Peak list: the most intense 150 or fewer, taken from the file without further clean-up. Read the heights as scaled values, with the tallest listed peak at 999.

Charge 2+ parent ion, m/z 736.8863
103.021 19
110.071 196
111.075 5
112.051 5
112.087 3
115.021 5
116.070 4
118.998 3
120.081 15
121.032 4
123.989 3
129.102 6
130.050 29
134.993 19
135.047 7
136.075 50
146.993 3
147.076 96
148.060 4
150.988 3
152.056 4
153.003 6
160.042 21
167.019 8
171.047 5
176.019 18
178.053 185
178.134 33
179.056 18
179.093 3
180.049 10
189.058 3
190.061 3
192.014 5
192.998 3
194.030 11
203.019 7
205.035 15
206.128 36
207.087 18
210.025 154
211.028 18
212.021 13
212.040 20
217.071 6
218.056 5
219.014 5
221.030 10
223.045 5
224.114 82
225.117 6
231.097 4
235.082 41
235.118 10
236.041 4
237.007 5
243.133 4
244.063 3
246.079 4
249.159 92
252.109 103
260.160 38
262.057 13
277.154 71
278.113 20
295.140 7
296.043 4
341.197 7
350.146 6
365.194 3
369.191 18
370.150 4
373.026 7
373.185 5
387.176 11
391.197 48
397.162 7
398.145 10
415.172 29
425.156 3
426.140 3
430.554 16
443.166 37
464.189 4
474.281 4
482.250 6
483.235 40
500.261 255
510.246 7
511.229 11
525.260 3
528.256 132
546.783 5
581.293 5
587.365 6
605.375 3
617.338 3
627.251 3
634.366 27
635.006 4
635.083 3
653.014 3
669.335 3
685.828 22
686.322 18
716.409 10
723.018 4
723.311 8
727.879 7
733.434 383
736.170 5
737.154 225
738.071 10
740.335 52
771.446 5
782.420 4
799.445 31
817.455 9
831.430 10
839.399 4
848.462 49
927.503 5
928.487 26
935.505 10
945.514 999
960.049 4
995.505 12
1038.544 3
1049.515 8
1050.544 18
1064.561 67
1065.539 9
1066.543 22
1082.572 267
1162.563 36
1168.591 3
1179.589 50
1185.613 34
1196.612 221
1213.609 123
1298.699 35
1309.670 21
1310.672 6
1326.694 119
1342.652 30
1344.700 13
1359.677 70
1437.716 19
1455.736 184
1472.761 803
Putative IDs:
* LYNHPDVRAFLQ (confident)
Chemical formula: C68H101N19O18; Calculated monoisotopic mass: 1471.7572 Da; Error: +0.6 ppm; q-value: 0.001; Observed mass: 1471.758 Da; Cleavage: one end was not made by the enzyme
Marked peaks: 110.071 is immonium H | 111.075 is immonium H M+1 | 112.087 is immonium R-17 | 120.081 is immonium F | 130.050 is y1-17 | 136.075 is immonium Y | 147.076 is y1 | 224.114 is internal NH-28 | 225.117 is internal NH-28 M+1 | 235.118 is internal HP | 243.133 is y2-17 | 249.159 is a2 | 252.109 is internal NH | 260.160 is y2 | 277.154 is b2 | 278.113 is internal YN | 350.146 is internal HPD | 373.185 is b3-18 | 391.197 is b3 | 415.172 is internal YNH | 464.189 is internal NHPD | 474.281 is internal VRAF | 500.261 is a4 | 510.246 is b4-18 | 511.229 is b4-17 | 525.260 is b9-17(2+) | 528.256 is b4 | 617.338 is y5-17 | 634.366 is y5 | 716.409 is y6-17 | 723.311 is b6-17 | 727.879 is precursor-18(2+) | 733.434 is y6 | 740.335 is b6 | 831.430 is y7-17 | 839.399 is b7 | 848.462 is y7 | 927.503 is y8-18 | 928.487 is y8-17 | 945.514 is y8 | 995.505 is b8 | 1038.544 is a9 | 1049.515 is b9-17 | 1064.561 is y9-18 | 1065.539 is y9-17 | 1066.543 is b9 | 1082.572 is y9 | 1179.589 is y10-17 | 1185.613 is a10 | 1196.612 is y10 | 1213.609 is b10 | 1298.699 is a11 | 1309.670 is b11-17 | 1310.672 is b11-17 M+1 | 1326.694 is b11 | 1342.652 is y11-17 | 1359.677 is y11 | 1472.761 is precursor

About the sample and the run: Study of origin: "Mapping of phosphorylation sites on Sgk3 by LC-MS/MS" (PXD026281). The specimen is from Homo sapiens. The study maps phosphorylation sites on recombinant human Sgk3 kinase purified from two expression hosts, insect Sf9 cells and human HEK 293T cells, to check stimulation loop, turn motif and hydrophobic motif phosphorylation. Each purified protein was digested with GluC and analysed by LC-MS/MS. Experimental condition: strain: Sf9 insect cells (expression host); material: purified recombinant Sgk3 protein; extract: GluC digest. Proteolytic enzyme: Glu-C. Instrument used: Q Exactive. Peaks come from MaxQuant's processed lists, in which most multiply charged fragments are given as 1+.